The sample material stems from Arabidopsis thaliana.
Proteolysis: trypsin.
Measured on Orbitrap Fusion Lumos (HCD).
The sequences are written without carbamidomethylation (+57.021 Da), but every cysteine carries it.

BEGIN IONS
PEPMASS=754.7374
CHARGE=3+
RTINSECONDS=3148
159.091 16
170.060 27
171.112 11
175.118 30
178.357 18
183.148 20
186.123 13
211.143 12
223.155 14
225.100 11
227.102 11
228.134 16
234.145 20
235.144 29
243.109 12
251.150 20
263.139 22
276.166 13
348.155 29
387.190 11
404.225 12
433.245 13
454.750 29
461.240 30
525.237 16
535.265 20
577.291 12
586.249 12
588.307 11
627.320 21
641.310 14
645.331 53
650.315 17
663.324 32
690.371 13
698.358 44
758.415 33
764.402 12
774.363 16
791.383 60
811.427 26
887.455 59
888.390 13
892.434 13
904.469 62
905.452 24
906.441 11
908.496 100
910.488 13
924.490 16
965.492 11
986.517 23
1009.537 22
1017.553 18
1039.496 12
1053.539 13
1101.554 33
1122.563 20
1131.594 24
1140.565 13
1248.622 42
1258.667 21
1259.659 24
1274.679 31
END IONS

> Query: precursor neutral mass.
2261.190 Da, where the mass equals 3 times (m/z − 1.00728).

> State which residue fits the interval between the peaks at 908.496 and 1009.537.
For a gap of 101.041, the match is threonine (T), with residue mass 101.048.

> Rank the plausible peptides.
LFDHQLGLESLTPIASIHDR
Confidence: secure, 99%
Alternatives: none close

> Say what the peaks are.
908.496 (y8+) | 698.358 (y6+) | 175.118 (y1+) | 454.750 (y8++) | 1131.594 (parent++) | 1009.537 (y9+) | 627.320 (y5+) | 1122.563 (b10-H2O+) | 924.490 (b8+) | 641.310 (b5+) | 1053.539 (b9+) | 1140.565 (b10+) | 387.190 (internal-GLES)

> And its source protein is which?
UDP-sulfoquinovose synthase, chloroplastic (SQD1, O48917), residues 121 to 140; number of other genes with the same peptide: 1.

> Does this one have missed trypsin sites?
Missed cleavages: none.